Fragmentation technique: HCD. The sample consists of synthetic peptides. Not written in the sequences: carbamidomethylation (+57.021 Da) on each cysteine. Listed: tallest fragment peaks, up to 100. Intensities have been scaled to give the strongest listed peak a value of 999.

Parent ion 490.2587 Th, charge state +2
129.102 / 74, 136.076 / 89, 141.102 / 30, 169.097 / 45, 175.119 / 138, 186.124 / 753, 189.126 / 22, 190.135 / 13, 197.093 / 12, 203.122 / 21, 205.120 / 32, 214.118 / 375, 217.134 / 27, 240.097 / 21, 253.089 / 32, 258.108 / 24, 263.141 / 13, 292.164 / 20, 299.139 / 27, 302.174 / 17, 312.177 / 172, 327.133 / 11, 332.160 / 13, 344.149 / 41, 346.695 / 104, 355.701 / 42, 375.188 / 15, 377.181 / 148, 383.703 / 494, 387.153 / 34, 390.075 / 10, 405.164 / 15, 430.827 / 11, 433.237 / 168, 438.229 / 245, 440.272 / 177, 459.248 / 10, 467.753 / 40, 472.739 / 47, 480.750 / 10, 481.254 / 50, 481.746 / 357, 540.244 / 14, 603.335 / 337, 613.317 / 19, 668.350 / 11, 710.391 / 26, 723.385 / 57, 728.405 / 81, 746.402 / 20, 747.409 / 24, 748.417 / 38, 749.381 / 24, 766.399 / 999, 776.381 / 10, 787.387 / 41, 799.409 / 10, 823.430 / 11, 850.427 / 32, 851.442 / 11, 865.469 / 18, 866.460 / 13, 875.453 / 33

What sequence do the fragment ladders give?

Precursor record: m/z 490.2587 | charge 2+ | neutral mass 978.503 Da.

y series, read from the C-terminus, beginning at water plus a proton (19.018):
y1 175.119: +156.101 = R
y2 312.177: +137.058 = H
y3 440.272: +128.095 = K
y4 603.335: +163.063 = Y
y5 766.399: +163.064 = Y
y6 865.469: +99.070 = V
Going from the last y ion to the whole peptide (MH+): 114.04 = N

b ions in order from the N-terminus, measured from a proton (1.007):
b2 214.118: +213.111 = a gap (could be G + R, or N + V, in either order)
b3 377.181: +163.063 = Y
b4 540.244: +163.063 = Y
The whole peptide (MH+ - H2O) lies 421.26 above the last b ion, matching a gap (residues unknown)

Sequence matched: NVYYKHR (theoretical mass 978.504 Da).

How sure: 0.99
Ions assigned:
m/z 766.399: y5
m/z 186.124: a2
m/z 383.703: y5++
m/z 214.118: b2
m/z 481.746: p-NH3++
m/z 603.335: y4
m/z 440.272: y3
m/z 312.177: y2
m/z 433.237: y6++
m/z 377.181: b3
m/z 175.119: y1
m/z 136.076: immonium Y
m/z 481.254: p-H2O++
m/z 787.387: b6-H2O
m/z 299.139: int(YY-CO)
m/z 292.164: int(YK)
m/z 865.469: y6
m/z 302.174: y4++
m/z 375.188: y5-NH3++
m/z 540.244: b4
m/z 263.141: int(VY)
m/z 197.093: b2-NH3
m/z 327.133: int(YY)